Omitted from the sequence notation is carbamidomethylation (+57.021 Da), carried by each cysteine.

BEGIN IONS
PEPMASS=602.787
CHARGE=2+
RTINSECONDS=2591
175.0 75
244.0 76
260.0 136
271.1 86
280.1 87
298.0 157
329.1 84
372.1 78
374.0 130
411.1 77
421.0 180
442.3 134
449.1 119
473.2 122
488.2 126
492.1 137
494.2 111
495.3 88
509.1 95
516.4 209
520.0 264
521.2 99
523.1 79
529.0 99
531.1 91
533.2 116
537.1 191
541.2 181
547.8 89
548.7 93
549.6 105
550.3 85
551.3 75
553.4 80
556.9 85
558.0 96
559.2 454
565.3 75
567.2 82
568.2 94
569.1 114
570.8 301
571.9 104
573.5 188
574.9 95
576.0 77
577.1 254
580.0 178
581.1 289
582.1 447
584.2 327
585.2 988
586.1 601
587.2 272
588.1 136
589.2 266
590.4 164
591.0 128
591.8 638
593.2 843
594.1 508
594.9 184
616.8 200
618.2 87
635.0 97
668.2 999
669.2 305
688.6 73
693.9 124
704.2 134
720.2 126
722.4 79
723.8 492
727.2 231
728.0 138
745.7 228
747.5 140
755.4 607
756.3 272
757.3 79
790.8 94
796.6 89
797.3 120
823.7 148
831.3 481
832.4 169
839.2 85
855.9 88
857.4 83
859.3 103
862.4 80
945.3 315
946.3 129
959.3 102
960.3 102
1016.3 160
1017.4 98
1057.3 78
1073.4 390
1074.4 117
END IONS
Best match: MGANYSSYLAK
ID confidence: 0.99
Also possible: -
Modified residues: none; Chemical formula: C53H81N13O17S; Explained intensity: 20%; Bond coverage: 6 of 10; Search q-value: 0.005; Precursor neutral mass: 1203.559 Da; Termini: one end was not made by the enzyme; Residues the ladder does not order: Y8-K11
Fragment ions: {"260.0": "b3", "374.0": "b4", "473.2": "y8²⁺", "494.2": "y4", "537.1": "b5", "668.2": "y6", "669.2": "y6 iso1", "831.3": "y7", "832.4": "y7 iso1", "945.3": "y8", "946.3": "y8 iso1", "1016.3": "y9", "1017.4": "y9 iso1", "1073.4": "y10", "1074.4": "y10 iso1"}

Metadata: Cleavage enzyme: trypsin. These are CID spectra. Fragments were measured at unit resolution, so match them within 0.5 m/z.